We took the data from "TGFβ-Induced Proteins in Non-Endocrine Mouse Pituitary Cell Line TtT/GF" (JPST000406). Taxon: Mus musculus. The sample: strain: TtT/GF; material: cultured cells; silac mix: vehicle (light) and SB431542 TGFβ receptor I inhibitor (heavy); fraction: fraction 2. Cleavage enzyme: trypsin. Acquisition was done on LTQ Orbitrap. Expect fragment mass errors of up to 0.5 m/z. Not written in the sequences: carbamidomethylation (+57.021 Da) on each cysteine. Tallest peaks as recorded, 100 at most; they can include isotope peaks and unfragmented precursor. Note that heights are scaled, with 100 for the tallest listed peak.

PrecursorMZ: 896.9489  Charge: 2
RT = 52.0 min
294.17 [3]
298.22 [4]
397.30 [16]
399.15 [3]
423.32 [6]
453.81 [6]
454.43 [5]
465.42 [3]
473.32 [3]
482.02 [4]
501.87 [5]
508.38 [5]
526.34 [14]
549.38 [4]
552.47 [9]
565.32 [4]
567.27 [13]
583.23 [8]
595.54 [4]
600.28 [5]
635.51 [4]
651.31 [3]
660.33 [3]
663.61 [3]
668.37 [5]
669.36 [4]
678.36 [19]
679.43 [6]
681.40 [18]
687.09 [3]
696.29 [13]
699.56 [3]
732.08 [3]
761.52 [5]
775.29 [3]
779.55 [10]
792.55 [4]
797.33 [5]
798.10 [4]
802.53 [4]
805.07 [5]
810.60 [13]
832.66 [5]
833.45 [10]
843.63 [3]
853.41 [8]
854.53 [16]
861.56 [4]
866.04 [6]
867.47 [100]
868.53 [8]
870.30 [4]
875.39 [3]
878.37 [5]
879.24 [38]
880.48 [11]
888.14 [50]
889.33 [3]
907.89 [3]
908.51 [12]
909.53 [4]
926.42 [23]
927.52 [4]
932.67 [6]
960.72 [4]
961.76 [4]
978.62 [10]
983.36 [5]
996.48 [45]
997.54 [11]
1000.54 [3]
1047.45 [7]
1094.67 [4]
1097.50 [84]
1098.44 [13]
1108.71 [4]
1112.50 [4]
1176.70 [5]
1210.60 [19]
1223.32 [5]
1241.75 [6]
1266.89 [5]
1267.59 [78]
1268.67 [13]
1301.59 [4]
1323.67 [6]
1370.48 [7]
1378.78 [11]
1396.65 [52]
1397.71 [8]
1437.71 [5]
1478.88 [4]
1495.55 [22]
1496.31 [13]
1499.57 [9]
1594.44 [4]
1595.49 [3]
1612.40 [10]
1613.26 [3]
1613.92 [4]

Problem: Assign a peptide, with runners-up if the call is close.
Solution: TPVVEGLTEGEEEELR[Label:13C(6)] - 99%

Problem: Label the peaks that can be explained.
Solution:
294.17: y2
298.22: b3
397.30: b4
423.32: y3
508.38: b5-H2O
526.34: b5
549.38: y9++
552.47: y4
565.32: b6-H2O
583.23: b6
668.37: a7
678.36: b7-H2O
679.43: b7-H2O M+1
681.40: y5
696.29: b7
779.55: b8-H2O
810.60: y6
867.47: y7
868.53: y7 M+1
888.14: precursor-H2O++
908.51: b9-H2O
909.53: b9-H2O M+1
926.42: b9
927.52: b9 M+1
996.48: y8
997.54: y8 M+1
1097.50: y9
1098.44: y9 M+1
1112.50: b11
1210.60: y10
1267.59: y11
1268.67: y11 M+1
1396.65: y12
1397.71: y12 M+1
1495.55: y13
1499.57: b14

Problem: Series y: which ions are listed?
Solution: y2, y3, y4, y5, y6, y7, y8, y9, y10, y11, y12 and y13.